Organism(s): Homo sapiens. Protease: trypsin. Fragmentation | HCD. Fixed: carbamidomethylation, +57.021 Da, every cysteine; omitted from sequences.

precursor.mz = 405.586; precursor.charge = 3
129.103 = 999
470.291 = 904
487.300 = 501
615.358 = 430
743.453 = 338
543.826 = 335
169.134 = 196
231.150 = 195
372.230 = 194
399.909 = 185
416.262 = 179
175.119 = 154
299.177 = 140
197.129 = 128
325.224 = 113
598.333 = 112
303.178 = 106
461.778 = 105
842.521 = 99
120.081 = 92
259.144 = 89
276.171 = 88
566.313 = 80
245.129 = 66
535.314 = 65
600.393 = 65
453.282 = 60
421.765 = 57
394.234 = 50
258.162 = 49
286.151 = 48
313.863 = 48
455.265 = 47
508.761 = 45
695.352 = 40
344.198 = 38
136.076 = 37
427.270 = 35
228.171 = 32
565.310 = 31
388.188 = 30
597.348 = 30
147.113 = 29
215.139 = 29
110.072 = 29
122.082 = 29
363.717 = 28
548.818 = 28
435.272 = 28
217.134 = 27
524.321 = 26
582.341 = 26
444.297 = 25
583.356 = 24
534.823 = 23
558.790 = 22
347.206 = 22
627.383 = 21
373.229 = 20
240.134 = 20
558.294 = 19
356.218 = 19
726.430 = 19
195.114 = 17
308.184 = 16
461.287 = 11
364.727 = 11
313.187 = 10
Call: KFPVKQALQR
Reliability: near certain, 99%
Runners-up: nothing close
Formula: C56H95N17O13
Backbone bonds with an ion: 9 of 9
From protein: PR domain zinc finger protein 5 (PRDM5, Q9NQX1)
Species: Homo sapiens
Residues the ladder does not order: none
Peak identities:
175.119  y(1)+
303.178  y(2)+
416.262  y(3)+
487.300  y(4)+
615.358  y(5)+
308.184  y(5)++
743.453  y(6)+
372.230  y(6)++
842.521  y(7)+
421.765  y(7)++
470.291  y(8)++
313.863  y(8)+++
543.826  y(9)++
276.171  b(2)+
600.393  b(5)+
364.727  b(6)++
286.151  y(2)-NH3+
598.333  y(5)-NH3+
726.430  y(6)-NH3+
363.717  y(6)-NH3++
461.778  y(8)-NH3++
535.314  y(9)-NH3++
258.162  b(2)-H2O+
259.144  b(2)-NH3+
455.265  b(4)-NH3+
583.356  b(5)-NH3+
356.218  b(6)-NH3++
399.909  precursor-NH3+++
169.134  int. PV-CO
197.129  int. PV
217.134  int. FP-CO
228.171  int. VK
245.129  int. FP
313.187  int. QAL
325.224  int. PVK
344.198  int. FPV
427.270  int. VKQA
453.282  int. PVKQ
524.321  int. PVKQA
120.081  immonium F